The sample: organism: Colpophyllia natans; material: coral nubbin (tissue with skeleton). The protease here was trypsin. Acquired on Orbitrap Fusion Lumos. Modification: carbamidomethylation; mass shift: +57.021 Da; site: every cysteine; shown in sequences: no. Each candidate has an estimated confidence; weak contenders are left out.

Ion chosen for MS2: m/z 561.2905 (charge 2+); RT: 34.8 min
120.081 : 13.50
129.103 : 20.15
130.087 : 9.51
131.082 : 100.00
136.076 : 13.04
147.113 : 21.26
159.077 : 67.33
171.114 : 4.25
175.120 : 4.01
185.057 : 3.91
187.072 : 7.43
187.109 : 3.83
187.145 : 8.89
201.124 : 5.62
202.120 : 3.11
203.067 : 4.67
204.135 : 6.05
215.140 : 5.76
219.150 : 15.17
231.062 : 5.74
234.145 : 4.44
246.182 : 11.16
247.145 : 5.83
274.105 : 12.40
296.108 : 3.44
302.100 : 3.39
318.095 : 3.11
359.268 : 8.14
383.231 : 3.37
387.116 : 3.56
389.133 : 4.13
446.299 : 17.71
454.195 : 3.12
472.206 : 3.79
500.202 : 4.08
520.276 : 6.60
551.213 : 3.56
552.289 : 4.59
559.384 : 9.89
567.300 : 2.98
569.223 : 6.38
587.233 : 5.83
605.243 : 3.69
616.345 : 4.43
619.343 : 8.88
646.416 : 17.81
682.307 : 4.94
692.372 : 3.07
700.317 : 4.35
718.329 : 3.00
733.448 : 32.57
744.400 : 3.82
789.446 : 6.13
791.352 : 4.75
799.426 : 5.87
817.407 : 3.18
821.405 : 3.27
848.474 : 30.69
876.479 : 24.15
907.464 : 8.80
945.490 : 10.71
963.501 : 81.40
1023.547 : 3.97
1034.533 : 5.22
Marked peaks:
ion	m/z
y1	147.113
y2	246.182
y3	359.268
y4	446.299
y5	559.384
y6	646.416
y7	733.448
y8	848.474
y9	963.501
y10	1034.533
b2	159.077
b3	274.105
b4	389.133
y1-H2O	129.103
y1-NH3	130.087
y9-H2O	945.490
a2	131.082
precursor-H2O^2	552.289
DS-H2O internal	185.057
AD internal	187.072
SL internal	201.124
DS internal	203.067
DD internal	231.062
ADD internal	302.100
DDS internal	318.095
Assignment: SADDSSLSLVK (confidence 99%)
Modified residues: none
Calculated mass: 1120.5612 Da
Mass error: +4.7 ppm
Intensity explained: 68%
Backbone bonds with an ion: 10 of 10
Observed mass: 1120.566 Da